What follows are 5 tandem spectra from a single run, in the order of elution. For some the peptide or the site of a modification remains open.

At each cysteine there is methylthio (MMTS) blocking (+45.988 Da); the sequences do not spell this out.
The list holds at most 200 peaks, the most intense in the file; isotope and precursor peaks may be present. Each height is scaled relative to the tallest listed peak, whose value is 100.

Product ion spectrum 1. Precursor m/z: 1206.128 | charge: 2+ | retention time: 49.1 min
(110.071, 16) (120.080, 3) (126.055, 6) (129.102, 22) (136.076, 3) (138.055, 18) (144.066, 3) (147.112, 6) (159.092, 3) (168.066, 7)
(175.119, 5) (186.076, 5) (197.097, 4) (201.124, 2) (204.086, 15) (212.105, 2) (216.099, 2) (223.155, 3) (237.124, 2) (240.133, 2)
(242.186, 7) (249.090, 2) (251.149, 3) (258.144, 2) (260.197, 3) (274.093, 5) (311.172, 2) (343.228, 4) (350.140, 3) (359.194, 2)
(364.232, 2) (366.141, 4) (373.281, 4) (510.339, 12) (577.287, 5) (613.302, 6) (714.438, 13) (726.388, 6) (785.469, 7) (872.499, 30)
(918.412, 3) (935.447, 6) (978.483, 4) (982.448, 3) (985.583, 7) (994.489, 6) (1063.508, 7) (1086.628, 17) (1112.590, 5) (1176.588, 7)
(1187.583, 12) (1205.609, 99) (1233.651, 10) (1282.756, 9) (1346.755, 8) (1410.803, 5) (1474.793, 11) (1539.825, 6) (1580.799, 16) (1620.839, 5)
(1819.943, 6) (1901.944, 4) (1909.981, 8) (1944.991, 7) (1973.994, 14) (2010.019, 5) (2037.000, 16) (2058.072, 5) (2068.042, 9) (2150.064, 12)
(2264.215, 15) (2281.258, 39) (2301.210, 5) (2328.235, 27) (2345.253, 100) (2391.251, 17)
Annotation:
immonium H	110.071
immonium F	120.080
y(1)-H2O	129.102
y(1)	147.112
int. SAG	216.099
b(2)-NH3	240.133
y(2)-H2O	242.186
y(2)	260.197
int. HLL	364.232
y(3)	373.281
y(4)	510.339
y(6)	714.438
y(7)	785.469
y(8)	872.499
y(9)	985.583
y(10)	1086.628
y(11)	1233.651
y(12)-CH4SO	1282.756
y(12)	1346.755
y(13)-CH4SO	1410.803
y(13)	1474.793
Candidate sequences:
#1 QKTTMTNEQLM[Oxidation]TISAGFHLLK picked at isotope +3 (45%)
#2 Q[Deamidated]KTTMTNEQLM[Oxidation]TISAGFHLLK picked at isotope +2 (45%)
#3 QKTTMTN[Deamidated]EQLM[Oxidation]TISAGFHLLK picked at isotope +2 (5%)

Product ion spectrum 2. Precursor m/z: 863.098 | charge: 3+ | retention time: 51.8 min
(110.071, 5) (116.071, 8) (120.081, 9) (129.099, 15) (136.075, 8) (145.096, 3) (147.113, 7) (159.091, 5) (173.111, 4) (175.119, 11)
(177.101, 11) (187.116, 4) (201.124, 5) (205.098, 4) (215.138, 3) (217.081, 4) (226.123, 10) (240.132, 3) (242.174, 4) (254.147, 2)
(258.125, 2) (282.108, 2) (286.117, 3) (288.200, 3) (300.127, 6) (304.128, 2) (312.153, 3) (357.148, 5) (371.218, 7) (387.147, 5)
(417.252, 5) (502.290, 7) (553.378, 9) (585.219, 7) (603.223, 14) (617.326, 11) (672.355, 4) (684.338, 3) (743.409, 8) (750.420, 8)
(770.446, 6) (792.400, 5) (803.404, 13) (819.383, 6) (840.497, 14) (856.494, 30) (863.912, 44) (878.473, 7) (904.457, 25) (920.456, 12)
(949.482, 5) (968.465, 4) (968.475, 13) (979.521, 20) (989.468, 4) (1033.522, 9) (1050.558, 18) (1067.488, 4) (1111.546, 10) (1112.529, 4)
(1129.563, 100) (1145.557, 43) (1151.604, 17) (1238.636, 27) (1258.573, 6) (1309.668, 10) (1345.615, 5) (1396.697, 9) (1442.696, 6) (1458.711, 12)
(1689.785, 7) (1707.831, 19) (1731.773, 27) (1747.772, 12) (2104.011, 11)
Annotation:
immonium W	159.091
y(1)	175.119
int. PSDSSE	603.223
y(5)	617.326
b(6)	743.409
y(6)	803.404
b(7)	856.494
y(7)	904.457
y(9)-H2O	1111.546
y(9)-NH3	1112.529
y(9)	1129.563
b(13)	1458.711
y(15)	1731.773
Candidate sequences:
#1 LKEW[Oxidation]VAIPSDSSEPQTWDEVVR (35%)

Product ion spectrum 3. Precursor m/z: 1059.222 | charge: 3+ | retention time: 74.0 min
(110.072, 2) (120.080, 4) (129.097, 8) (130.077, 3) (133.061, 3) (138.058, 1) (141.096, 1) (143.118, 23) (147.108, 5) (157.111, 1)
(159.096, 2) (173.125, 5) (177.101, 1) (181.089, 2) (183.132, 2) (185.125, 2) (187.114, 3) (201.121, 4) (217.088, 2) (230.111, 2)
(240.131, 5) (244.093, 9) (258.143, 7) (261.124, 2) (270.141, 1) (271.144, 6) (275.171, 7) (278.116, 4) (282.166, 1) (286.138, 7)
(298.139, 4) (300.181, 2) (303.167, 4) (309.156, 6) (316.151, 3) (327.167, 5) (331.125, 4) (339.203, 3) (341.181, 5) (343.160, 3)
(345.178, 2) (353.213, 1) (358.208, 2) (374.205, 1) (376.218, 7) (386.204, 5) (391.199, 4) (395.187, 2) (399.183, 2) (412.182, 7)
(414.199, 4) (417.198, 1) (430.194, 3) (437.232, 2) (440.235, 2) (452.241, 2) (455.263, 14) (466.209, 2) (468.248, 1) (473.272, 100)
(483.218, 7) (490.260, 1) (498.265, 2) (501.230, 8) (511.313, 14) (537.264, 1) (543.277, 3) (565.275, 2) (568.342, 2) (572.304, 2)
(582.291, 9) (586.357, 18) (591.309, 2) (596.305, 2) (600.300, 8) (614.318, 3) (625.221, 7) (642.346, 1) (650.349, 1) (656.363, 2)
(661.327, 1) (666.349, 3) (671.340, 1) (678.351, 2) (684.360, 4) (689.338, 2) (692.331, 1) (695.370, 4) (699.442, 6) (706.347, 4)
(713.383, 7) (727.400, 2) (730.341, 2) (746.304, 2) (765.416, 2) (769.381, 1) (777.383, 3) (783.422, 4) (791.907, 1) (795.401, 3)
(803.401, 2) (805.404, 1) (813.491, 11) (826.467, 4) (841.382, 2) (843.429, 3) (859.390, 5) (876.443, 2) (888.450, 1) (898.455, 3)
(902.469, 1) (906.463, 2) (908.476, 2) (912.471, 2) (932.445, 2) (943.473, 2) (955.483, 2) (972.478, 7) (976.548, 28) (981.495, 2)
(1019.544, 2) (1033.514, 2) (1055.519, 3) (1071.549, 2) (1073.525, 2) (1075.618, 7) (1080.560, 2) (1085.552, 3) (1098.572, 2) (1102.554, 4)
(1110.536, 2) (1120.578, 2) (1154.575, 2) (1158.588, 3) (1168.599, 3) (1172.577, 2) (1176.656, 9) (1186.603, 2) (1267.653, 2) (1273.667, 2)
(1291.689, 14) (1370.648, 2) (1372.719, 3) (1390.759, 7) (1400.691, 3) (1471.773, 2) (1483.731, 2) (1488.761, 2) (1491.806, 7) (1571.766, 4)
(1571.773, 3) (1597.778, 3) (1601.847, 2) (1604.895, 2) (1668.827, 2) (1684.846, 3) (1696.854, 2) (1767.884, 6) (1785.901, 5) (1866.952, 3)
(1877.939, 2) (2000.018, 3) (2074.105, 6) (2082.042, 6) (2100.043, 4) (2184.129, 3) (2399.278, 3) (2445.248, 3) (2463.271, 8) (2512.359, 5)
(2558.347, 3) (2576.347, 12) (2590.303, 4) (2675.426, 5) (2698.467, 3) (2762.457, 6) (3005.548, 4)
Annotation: none made
Candidate sequences: unknown

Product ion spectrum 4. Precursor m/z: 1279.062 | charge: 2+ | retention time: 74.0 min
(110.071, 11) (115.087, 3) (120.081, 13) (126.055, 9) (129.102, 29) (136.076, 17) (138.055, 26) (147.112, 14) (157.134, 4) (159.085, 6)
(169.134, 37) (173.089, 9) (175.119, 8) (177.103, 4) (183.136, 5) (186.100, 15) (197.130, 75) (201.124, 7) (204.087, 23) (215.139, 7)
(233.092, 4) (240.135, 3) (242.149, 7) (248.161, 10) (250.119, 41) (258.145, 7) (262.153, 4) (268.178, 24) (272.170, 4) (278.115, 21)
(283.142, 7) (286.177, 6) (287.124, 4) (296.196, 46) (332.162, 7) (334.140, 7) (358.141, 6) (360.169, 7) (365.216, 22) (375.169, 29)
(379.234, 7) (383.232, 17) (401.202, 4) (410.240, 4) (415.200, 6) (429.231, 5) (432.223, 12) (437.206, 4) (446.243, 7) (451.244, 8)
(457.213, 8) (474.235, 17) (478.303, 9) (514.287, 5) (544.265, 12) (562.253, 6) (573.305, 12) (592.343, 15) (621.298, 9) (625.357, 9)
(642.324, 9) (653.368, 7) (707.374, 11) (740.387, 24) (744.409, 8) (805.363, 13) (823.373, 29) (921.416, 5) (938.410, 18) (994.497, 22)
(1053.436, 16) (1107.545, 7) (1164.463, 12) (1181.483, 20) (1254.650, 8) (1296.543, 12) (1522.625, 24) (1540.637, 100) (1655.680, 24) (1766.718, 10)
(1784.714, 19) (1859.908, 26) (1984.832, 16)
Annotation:
immonium F	120.081
y(1)-H2O	129.102
immonium Y	136.076
y(1)	147.112
int. PV-CO	169.134
int. PV	197.130
int. SI	201.124
y(2)	248.161
a(2)	250.119
b(2)	278.115
int. VVS	286.177
int. PVV	296.196
b(3)-NH3	358.141
b(3)	375.169
int. PVVS	383.232
a(4)	446.243
b(4)-NH3	457.213
b(4)	474.235
b(5)	573.305
int. PVVSIE	625.357
b(6)-H2O	642.324
y(6)-H2O	805.363
y(6)	823.373
y(7)	938.410
y(8)	1053.436
y(9)-NH3	1164.463
y(9)	1181.483
y(12)-H2O	1522.625
y(12)	1540.637
y(13)	1655.680
y(14)-H2O	1766.718
y(14)	1784.714
y(16)	1984.832
Candidate sequences:
#1 NYPVVSIEDPFDQDDWGNW[Dioxidation]TK (45%)
#2 NYPVVSIEDPFDQDDW[Dioxidation]GNWTK (40%)

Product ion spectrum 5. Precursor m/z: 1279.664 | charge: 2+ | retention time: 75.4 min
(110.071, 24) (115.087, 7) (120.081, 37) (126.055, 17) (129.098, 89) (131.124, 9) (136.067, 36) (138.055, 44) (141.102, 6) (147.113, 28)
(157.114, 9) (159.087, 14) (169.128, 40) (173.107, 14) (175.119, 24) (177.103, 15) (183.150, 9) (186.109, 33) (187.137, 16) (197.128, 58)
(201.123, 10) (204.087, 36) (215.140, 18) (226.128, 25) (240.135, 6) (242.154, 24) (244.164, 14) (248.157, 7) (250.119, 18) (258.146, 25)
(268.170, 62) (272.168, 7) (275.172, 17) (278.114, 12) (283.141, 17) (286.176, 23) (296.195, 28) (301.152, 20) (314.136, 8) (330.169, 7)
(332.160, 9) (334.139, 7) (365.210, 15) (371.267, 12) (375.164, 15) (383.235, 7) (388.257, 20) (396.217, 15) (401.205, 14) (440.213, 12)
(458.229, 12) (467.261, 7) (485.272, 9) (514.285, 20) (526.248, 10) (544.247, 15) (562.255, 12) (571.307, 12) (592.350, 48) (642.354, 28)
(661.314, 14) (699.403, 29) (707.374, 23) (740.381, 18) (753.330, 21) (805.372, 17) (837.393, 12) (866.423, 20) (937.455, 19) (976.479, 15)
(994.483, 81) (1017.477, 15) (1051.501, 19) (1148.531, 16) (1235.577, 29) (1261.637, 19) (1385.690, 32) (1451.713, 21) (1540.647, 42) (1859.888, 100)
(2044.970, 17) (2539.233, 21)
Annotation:
immonium F	120.081
y(1)	147.113
b(2)-H2O	197.128
b(2)	215.140
y(2)-NH3	258.146
b(3)-H2O	268.170
y(2)	275.172
b(3)	286.176
int. DGK	301.152
y(3)	388.257
int. TALD	401.205
b(5)	514.285
b(6)	571.307
y(5)	592.350
b(7)	699.403
y(6)	707.374
int. PYDVMF	753.330
y(8)	937.455
y(9)-H2O	976.479
y(9)	994.483
y(12)	1385.690
b(13)	1451.713
y(16)	1859.888
y(18)	2044.970
Candidate sequences:
#1 ITALDGKPYDVMFIGTEN[Deamidated]GFLQK (90%)
Molecular formula: C117H180N26O36S

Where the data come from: Source organism: Acipenser baerii. Seminal plasma by double centrifugation, 3 kDa concentration; TCEP reduction, MMTS alkylation, trypsin digestion, HLB desalting; Evosep One with C18 column, Orbitrap Exploris 480 DDA HCD, four MS1 ranges (350-600, 600-800, 800-1400, 350-1400 m/z). Conditions of this sample: material: seminal plasma; treatment: LH-RH injection. Digestion enzyme: trypsin. The experiment used Orbitrap Exploris 480 as its mass spectrometer.